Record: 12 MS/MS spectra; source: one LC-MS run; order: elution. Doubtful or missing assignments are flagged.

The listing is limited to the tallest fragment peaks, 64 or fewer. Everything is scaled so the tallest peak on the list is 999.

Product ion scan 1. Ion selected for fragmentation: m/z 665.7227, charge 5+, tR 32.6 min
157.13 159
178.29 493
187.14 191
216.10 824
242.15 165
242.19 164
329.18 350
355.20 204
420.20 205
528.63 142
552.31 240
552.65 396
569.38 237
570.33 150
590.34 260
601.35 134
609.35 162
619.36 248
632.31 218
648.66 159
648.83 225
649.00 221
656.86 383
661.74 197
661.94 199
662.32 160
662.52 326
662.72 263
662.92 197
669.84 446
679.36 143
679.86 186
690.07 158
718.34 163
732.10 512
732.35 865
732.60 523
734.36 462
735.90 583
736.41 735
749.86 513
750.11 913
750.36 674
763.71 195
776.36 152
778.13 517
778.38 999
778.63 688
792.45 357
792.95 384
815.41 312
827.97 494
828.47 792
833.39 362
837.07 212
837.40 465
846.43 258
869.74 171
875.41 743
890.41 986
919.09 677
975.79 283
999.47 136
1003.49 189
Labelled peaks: [(420.20, "y3 +MNR"), (846.43, "y7"), (669.84, "y12^2"), (734.36, "y13^2 +E"), (763.71, "y20^3"), (837.07, "y22^3 +GY"), (875.41, "y23^3 +D"), (919.09, "y24^3 +M"), (975.79, "y26^3 +GL"), (999.47, "y27^3 +A"), (216.10, "b2 +TN"), (329.18, "b3 +L"), (570.33, "b6 +AGL"), (552.31, "b6-H2O"), (662.32, "parent-NH3^5"), (242.15, "internal LAG"), (662.52, "parent-NH3^5 isotope"), (662.72, "parent-NH3^5 2nd isotope"), (662.92, "parent-NH3^5 3rd isotope"), (837.40, "y22^3 isotope")]
Ranking:
#1 TNLAGLMDGYFHHEASIEGGQHLNVNVMNR [probable]
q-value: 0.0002 | Protein match: Formate acetyltransferase 1 (pflB, P09373) | Species: Escherichia coli | Residues the ladder does not order: T1-N2, G5-L6, G9-Y10, F11-I17, G19-L23, N24-V27, M28-R30

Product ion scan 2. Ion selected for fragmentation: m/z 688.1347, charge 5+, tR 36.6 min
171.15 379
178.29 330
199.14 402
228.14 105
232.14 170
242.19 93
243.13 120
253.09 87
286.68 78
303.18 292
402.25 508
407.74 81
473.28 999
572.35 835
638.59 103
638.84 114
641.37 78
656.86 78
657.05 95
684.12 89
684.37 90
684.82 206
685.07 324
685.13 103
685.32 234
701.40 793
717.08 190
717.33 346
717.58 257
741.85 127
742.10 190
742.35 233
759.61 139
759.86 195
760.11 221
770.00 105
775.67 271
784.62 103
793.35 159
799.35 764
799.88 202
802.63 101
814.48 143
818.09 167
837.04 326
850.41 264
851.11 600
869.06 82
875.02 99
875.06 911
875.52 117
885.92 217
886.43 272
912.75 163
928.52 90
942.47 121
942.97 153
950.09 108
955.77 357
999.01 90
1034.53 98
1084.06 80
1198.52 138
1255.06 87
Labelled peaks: [(232.14, "y2 +GR"), (303.18, "y3 +A"), (402.25, "y4 +V"), (473.28, "y5 +A"), (572.35, "y6 +V"), (286.68, "y6^2"), (701.40, "y7 +E"), (814.48, "y8 +I"), (407.74, "y8^2"), (928.52, "y9 +N"), (253.09, "b2 +DH"), (775.67, "b20^3"), (1198.52, "b21^2 +A"), (799.35, "b21^3"), (1255.06, "b22^2 +L"), (837.04, "b22^3"), (875.06, "b23^3 +N"), (912.75, "b24^3 +I"), (955.77, "b25^3 +E"), (684.37, "y7-NH3"), (228.14, "internal LN"), (243.13, "internal EL")]
Ranking:
#1 DHTSDQLHAEFDGKENEELEALNIEVAVAGR [probable]
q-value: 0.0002 | Protein match: Lysine--tRNA ligase (lysS, Q8XD57) | Species: Escherichia coli | Residues the ladder does not order: D1-H2, T3-E20, G30-R31

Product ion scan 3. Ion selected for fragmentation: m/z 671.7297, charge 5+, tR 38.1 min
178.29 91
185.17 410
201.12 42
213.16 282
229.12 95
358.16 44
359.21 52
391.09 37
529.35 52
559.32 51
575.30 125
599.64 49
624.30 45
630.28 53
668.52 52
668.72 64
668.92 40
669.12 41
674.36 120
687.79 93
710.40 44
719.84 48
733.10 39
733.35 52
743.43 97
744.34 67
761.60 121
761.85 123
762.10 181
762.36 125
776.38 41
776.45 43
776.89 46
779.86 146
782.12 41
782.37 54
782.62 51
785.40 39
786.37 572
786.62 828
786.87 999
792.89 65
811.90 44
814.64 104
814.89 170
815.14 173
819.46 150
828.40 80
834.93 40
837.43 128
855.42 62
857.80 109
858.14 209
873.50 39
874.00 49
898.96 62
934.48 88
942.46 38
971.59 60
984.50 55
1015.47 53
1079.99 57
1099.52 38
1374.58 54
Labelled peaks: [(575.30, "y5"), (674.36, "y6 +V"), (837.43, "y7 +Y"), (984.50, "y8 +F"), (1099.52, "y9 +D"), (630.28, "y10^2 +C(+57.02)"), (1374.58, "y11 +D"), (687.79, "y11^2"), (744.34, "y12^2 +L"), (779.86, "y13^2 +A"), (213.16, "b2 +VL"), (785.40, "b15^2"), (834.93, "b16^2 +V"), (898.96, "b17^2 +Q"), (599.64, "b17^3"), (934.48, "b18^2 +A"), (776.89, "b15-NH3^2"), (185.17, "a2"), (391.09, "internal DC(+57.02)D")]
Ranking:
#1 VLVDGAQAVMHHPVDVQALDC(+57.02)DFYVFSGHK [probable]
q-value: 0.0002 | Protein match: Cysteine desulfurase (sufS, Q7ADI4) | Species: Escherichia coli | Residues the ladder does not order: V1-L2, V3-D15, F26-K30

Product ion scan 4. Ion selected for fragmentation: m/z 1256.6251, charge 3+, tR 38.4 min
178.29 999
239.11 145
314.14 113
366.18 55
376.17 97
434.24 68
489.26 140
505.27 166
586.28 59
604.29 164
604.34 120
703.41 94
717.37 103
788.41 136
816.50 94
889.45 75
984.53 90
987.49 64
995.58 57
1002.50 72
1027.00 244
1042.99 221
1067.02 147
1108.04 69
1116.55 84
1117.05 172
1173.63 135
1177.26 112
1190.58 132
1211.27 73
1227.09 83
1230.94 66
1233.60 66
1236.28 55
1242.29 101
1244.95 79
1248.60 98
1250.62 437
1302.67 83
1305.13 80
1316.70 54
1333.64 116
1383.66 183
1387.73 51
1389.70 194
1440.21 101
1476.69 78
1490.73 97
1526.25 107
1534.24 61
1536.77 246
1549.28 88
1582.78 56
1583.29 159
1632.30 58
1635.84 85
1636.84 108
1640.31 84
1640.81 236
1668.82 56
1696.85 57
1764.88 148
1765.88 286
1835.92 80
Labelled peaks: [(434.24, "y4"), (505.27, "y5 +A"), (604.34, "y6 +V"), (703.41, "y7 +V"), (816.50, "y8 +I"), (1173.63, "y11 +NQD"), (1302.67, "y12 +E"), (1389.70, "y13 +S"), (1536.77, "y14 +F"), (1635.84, "y15 +V"), (1764.88, "y16 +E"), (1835.92, "y17 +A"), (1383.66, "y26^2"), (1440.21, "y27^2 +I"), (1490.73, "y28^2 +T"), (1526.25, "y29^2 +A"), (1640.31, "y31^2 +DI"), (1696.85, "y32^2 +L"), (1177.26, "y33^3 +H"), (239.11, "b2 +HT"), (376.17, "b3 +H"), (489.26, "b4 +L"), (604.29, "b5 +D"), (717.37, "b6 +I"), (788.41, "b7 +A"), (889.45, "b8 +T"), (1316.70, "b13"), (1387.73, "b14 +A"), (1002.50, "b19^2"), (1067.02, "b20^2 +E"), (1116.55, "b21^2 +V"), (1233.60, "b23^2 +FS"), (1476.69, "b27^2"), (1632.30, "b30^2 +IVV"), (586.28, "b5-H2O"), (984.53, "b9-H2O"), (1108.04, "b21-NH3^2"), (1250.62, "parent-H2O^3"), (366.18, "internal HLD"), (1117.05, "b21^2 isotope"), (1636.84, "y15 isotope"), (1640.81, "y31^2 isotope"), (1765.88, "y16 isotope")]
Ranking:
#1 HTHLDIATITGGVAYMNHAEVFSENQDIVVATTGR [confident]
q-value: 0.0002 | Protein match: ATP-dependent RNA helicase SrmB (srmB, P21507) | Species: Escherichia coli | Residues the ladder does not order: H1-T2, T10-V13, Y15-H18, N25-D27, T32-R35

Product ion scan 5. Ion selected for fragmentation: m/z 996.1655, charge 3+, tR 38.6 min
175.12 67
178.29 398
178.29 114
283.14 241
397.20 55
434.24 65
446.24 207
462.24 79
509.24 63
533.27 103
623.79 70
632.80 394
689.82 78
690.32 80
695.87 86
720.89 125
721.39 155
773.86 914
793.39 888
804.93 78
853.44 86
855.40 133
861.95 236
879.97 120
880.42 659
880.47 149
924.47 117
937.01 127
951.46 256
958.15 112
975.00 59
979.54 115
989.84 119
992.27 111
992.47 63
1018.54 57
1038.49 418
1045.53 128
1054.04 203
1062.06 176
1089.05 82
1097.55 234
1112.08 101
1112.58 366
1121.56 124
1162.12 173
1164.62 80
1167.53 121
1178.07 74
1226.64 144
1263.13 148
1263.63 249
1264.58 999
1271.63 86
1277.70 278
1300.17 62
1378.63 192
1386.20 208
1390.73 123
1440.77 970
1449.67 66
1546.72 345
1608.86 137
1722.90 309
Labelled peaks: [(175.12, "y1 +R"), (446.24, "y4 +PSS"), (533.27, "y5 +S"), (793.39, "y7 +PY"), (397.20, "y7^2"), (880.42, "y8 +S"), (951.46, "y9 +A"), (1038.49, "y10 +S"), (1167.53, "y11 +E"), (1264.58, "y12 +P"), (632.80, "y12^2"), (1378.63, "y13 +N"), (689.82, "y13^2"), (1449.67, "y14 +A"), (1546.72, "y15 +P"), (773.86, "y15^2"), (855.40, "y16^2 +Y"), (1178.07, "y22^2"), (1263.13, "y24^2 +GL"), (958.15, "y27^3 +SFI"), (462.24, "b5"), (1164.62, "b12"), (1277.70, "b13 +L"), (1440.77, "b14 +Y"), (720.89, "b14^2"), (1608.86, "b16 +PA"), (804.93, "b16^2"), (1722.90, "b17 +N"), (861.95, "b17^2"), (975.00, "b19^2 +PE"), (1054.04, "b21^2 +SA"), (1097.55, "b22^2 +S"), (623.79, "y12-H2O^2"), (853.44, "b17-NH3^2"), (1045.53, "b21-NH3^2"), (1089.05, "b22-NH3^2"), (434.24, "a5"), (283.14, "internal PAN"), (509.24, "internal PANPE"), (690.32, "y13^2 isotope"), (721.39, "b14^2 isotope"), (1263.63, "y24^2 isotope")]
Ranking:
#1 GGSFIGLNPIHALYPANPESASPYSPSSR [confident]
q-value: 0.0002 | Protein match: 4-alpha-glucanotransferase (malQ, P15977) | Species: Escherichia coli | Residues the ladder does not order: S3-I5, G6-L7, N8-A12, P23-Y24, P26-S28

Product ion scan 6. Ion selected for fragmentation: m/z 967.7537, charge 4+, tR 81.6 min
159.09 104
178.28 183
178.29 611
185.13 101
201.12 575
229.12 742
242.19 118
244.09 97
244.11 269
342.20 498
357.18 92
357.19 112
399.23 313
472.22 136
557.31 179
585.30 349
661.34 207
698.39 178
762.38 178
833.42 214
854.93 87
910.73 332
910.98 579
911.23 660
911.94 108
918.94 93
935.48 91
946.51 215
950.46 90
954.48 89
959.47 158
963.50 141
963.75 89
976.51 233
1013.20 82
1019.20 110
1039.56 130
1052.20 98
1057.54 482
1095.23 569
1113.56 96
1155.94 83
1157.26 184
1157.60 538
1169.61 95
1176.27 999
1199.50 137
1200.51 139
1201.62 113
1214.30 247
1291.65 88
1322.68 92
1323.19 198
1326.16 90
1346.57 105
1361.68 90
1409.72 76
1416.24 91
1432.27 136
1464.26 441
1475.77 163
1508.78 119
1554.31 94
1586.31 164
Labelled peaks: [(661.34, "y7"), (762.38, "y8 +T"), (833.42, "y9 +A"), (946.51, "y10 +L"), (1201.62, "y23^2"), (1322.68, "y25^2 +EL"), (1464.26, "y28^2 +PSV"), (976.51, "y28^3"), (1019.20, "y29^3 +Q"), (1057.54, "y30^3 +D"), (1095.23, "y31^3 +I"), (1157.26, "y32^3 +W"), (1176.27, "y33^3 +G"), (910.73, "y34^4 +I"), (229.12, "b2 +DL"), (342.20, "b3 +I"), (399.23, "b4 +G"), (585.30, "b5 +W"), (698.39, "b6 +I"), (1291.65, "b23^2"), (1432.27, "y28-CH4SO^2"), (201.12, "a2"), (557.31, "a5"), (963.50, "parent-NH3^4"), (185.13, "internal AL"), (244.09, "internal DQ"), (244.11, "internal GW"), (357.18, "internal IDQ"), (357.19, "internal IGW"), (472.22, "internal GWID"), (159.09, "imm(W)"), (910.98, "y34^4 isotope"), (911.23, "y34^4 2nd isotope"), (963.75, "parent-NH3^4 isotope"), (1157.60, "y32^3 isotope"), (1323.19, "y25^2 isotope")]
Ranking:
#1 DLIGWIDQPSVELSNALMHHPDINLILATGGPGM(+15.99)VK [probable]
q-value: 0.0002 | Protein match: Bifunctional aldehyde-alcohol dehydrogenase AdhE (adhE, P0A9Q8) | Species: Escherichia coli | Residues the ladder does not order: D1-L2, P9-V11, E12-L13, S14-I23, N24-I26, G30-K36

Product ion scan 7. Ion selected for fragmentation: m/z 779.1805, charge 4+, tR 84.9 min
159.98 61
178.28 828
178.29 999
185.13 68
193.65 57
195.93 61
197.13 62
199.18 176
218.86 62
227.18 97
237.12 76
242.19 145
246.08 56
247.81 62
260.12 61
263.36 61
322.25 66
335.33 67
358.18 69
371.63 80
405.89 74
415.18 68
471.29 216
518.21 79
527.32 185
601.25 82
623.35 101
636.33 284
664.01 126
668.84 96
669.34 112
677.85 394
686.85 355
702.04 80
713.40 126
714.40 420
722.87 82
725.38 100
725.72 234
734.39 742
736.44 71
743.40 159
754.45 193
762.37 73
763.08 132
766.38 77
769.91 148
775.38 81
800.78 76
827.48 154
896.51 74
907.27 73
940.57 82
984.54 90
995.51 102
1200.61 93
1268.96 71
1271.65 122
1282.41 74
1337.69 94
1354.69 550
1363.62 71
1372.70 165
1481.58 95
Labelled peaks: [(471.29, "y4"), (714.40, "y6 +GW"), (827.48, "y7 +L"), (940.57, "y8 +I"), (185.13, "b2 +IA"), (995.51, "b20^2"), (725.38, "b8-NH3")]
Ranking:
#1 IAATNAISDIFAMGGKPIM(+15.99)AIAILGWPINK [unlikely]
#2 IAATNAISDIFAM(+15.99)GGKPIMAIAILGWPINK [unlikely]
The fragments leave the site open.

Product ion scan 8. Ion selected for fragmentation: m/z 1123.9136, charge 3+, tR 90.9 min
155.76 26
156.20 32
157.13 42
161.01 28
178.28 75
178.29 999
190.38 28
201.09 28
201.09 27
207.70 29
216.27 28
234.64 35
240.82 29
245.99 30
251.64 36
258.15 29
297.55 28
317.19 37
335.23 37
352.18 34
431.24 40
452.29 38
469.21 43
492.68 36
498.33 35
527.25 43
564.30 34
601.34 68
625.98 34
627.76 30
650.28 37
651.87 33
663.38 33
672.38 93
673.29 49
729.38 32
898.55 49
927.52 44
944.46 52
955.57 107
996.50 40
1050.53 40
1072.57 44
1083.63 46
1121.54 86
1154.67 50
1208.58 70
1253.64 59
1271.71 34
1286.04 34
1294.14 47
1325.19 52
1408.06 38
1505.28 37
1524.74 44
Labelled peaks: [(317.19, "y3 +AAR"), (431.24, "y4 +N"), (601.34, "y6 +GL"), (672.38, "y7 +A"), (898.55, "y9 +LL"), (955.57, "y10 +G"), (1083.63, "y11 +Q"), (1154.67, "y12 +A")]
Ranking:
#1 FIQGLFFAGQINGTTGYEEAAAQGLLAGLNAAR [probable]
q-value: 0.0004 | Protein match: tRNA uridine 5-carboxymethylaminomethyl modification enzyme MnmG (mnmG, Q8XAY0) | Species: Escherichia coli | Residues the ladder does not order: F1-A21, G28-L29, A31-R33

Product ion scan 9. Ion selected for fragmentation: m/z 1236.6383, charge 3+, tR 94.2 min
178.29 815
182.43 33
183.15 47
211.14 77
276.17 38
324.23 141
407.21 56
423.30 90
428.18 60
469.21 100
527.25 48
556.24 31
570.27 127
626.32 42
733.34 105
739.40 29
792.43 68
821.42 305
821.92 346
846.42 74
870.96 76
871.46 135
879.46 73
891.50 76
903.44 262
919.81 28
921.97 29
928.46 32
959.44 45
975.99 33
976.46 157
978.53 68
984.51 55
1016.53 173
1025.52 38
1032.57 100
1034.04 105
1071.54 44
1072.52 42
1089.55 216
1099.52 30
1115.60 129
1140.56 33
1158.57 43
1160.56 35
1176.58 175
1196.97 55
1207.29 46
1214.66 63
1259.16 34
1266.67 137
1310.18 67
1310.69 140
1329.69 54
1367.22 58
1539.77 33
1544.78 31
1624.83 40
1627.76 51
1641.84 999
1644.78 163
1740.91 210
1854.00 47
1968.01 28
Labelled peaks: [(276.17, "y2 +TR"), (407.21, "y3 +M"), (570.27, "y4 +Y"), (733.34, "y5 +Y"), (846.42, "y6 +L"), (903.44, "y7 +G"), (1016.53, "y8 +L"), (1115.60, "y9 +V"), (1214.66, "y10 +V"), (1329.69, "y11 +D"), (1544.78, "y13 +SQ"), (1641.84, "y14 +P"), (821.42, "y14^2"), (1740.91, "y15 +V"), (870.96, "y15^2"), (1854.00, "y16 +I"), (1032.57, "y18^2 +PI"), (1266.67, "y23^2"), (1310.18, "y24^2 +S"), (976.46, "b9"), (1089.55, "b10 +L"), (1176.58, "b11 +S"), (1644.78, "b16"), (1968.01, "b19 +PII"), (959.44, "b9-NH3"), (1071.54, "b10-H2O"), (1072.52, "b10-NH3"), (1158.57, "b11-H2O"), (1627.76, "b16-NH3"), (183.15, "internal PI-CO"), (211.14, "internal PI"), (324.23, "internal PII"), (423.30, "internal PIIV"), (428.18, "internal PSQD"), (469.21, "internal PANGE"), (527.25, "internal PSQDV"), (626.32, "internal PSQDVV"), (821.92, "y14^2 isotope"), (871.46, "y15^2 isotope"), (1310.69, "y24^2 isotope")]
Ranking:
#1 ALMMSTNNILSPANGEPIIVPSQDVVLGLYYMTR [confident]
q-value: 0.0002 | Protein match: DNA-directed RNA polymerase subunit beta' (rpoC, P0A8T8) | Species: Escherichia coli | Residues the ladder does not order: A1-I9, P12-E16, P17-I18, S22-Q23, T33-R34

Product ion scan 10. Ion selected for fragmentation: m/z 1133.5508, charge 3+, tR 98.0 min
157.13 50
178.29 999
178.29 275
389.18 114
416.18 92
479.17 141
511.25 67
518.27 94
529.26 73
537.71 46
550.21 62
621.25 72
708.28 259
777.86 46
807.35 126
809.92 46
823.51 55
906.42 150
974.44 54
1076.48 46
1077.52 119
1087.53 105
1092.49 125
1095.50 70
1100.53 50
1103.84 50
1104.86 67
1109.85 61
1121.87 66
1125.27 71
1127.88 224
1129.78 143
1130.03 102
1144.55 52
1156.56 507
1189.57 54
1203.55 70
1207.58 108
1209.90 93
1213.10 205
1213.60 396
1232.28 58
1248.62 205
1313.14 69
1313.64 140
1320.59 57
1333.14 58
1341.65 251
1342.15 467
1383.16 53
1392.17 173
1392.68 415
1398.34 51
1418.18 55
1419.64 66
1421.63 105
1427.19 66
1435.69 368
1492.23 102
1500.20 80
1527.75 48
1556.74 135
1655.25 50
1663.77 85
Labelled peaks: [(1077.52, "y18^2"), (1156.56, "y20^2 +GT"), (1213.10, "y21^2 +I"), (1248.62, "y22^2 +A"), (1313.14, "y23^2 +E"), (1341.65, "y24^2 +G"), (1392.17, "y25^2 +T"), (1435.69, "y26^2 +S"), (1492.23, "y27^2 +L"), (1527.75, "y28^2 +A"), (416.18, "b5"), (529.26, "b6 +L"), (974.44, "b11"), (1087.53, "b12 +I"), (1144.55, "b13 +G"), (1333.14, "y24-NH3^2"), (1383.16, "y25-H2O^2"), (1427.19, "y26-NH3^2"), (511.25, "b6-H2O"), (1127.88, "parent-NH3^3"), (1213.60, "y21^2 isotope"), (1313.64, "y23^2 isotope"), (1342.15, "y24^2 isotope"), (1392.68, "y25^2 isotope")]
Ranking:
#1 AESGALSTGEAIGTGM(+15.99)SILVM(+15.99)VVQSWEDESRR [probable]
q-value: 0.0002 | Protein match: Chromosome partition protein MukB (mukB, Q8XDG0) | Species: Escherichia coli | Residues the ladder does not order: A1-G4, G15-R32

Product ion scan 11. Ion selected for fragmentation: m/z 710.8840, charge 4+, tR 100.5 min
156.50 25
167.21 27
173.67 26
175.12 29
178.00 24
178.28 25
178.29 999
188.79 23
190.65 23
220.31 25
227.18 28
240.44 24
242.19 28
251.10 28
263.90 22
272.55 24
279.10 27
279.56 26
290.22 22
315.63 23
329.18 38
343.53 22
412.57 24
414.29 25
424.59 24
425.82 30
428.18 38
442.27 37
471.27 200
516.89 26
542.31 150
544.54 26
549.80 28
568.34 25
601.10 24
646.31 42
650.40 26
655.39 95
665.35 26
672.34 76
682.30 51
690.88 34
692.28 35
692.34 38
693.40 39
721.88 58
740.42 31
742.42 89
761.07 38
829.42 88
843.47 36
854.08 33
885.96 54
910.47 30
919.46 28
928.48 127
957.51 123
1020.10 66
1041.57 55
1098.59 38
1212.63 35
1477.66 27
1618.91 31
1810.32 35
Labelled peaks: [(175.12, "y1 +R"), (471.27, "y4 +PAQ"), (542.31, "y5 +A"), (655.39, "y6 +I"), (742.42, "y7 +S"), (843.47, "y8 +T"), (957.51, "y9 +N"), (829.42, "b8"), (928.48, "b9 +V"), (1041.57, "b10 +L"), (1098.59, "b11 +G"), (1212.63, "b12 +N"), (690.88, "y13-H2O^2"), (740.42, "y14-H2O^2"), (910.47, "b9-H2O"), (329.18, "internal TNL"), (442.27, "internal TNLI")]
Ranking:
#1 APTDLSLMVLGNMVTNLINTSIAPAQR [probable]
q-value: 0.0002 | Protein match: UPF0352 protein YejL (yejL, P0AD26) | Species: Escherichia coli | Residues the ladder does not order: A1-M8, M13-I18, P24-Q26

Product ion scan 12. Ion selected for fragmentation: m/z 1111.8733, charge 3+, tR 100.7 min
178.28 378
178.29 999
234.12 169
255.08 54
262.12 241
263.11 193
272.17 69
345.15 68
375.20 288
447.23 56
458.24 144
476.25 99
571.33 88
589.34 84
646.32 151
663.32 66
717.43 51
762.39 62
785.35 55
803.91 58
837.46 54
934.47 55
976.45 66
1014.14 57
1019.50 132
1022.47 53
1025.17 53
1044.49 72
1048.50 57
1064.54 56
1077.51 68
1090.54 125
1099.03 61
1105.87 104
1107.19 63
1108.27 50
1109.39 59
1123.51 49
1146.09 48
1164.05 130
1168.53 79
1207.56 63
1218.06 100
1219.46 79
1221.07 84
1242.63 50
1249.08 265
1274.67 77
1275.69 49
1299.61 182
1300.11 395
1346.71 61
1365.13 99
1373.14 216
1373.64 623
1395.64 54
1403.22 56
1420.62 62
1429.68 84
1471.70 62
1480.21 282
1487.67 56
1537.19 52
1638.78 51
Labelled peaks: [(646.32, "y5"), (1019.50, "y8 +MNK"), (1090.54, "y9 +A"), (1274.67, "y11 +AI"), (803.91, "y14^2 +FNA"), (1048.50, "y18^2"), (1099.03, "y19^2 +T"), (1249.08, "y22^2 +GNE"), (1299.61, "y23^2 +T"), (1373.14, "y24^2 +F"), (1429.68, "y25^2 +L"), (1480.21, "y26^2 +T"), (262.12, "b2 +NF"), (375.20, "b3 +I"), (476.25, "b4 +T"), (589.34, "b5 +L"), (837.46, "b7 +FT"), (1471.70, "y26-NH3^2"), (458.24, "b4-H2O"), (571.33, "b5-H2O"), (234.12, "a2"), (1105.87, "parent-H2O^3"), (1300.11, "y23^2 isotope"), (1373.64, "y24^2 isotope")]
Ranking:
#1 NFITLFTGNETSDTWFNAAIAMNKPWSEK [probable]
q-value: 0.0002 | Protein match: RNA polymerase sigma factor RpoD (rpoD, P00579) | Species: Escherichia coli | Residues the ladder does not order: N1-F2, G8-E10, S12-W15, F16-A18, A19-I20, M22-K24, P25-K29

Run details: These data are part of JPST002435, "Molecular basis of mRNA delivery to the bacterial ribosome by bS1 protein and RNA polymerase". Species of origin: Escherichia coli. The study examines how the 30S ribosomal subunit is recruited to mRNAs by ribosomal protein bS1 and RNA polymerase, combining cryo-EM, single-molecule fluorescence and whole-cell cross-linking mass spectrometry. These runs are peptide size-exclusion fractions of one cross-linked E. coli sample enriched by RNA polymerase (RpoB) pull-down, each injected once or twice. Sample details: fraction: peptide SEC fraction 6. Digest: trypsin. Spectra were recorded on Orbitrap Fusion Lumos using HCD fragmentation.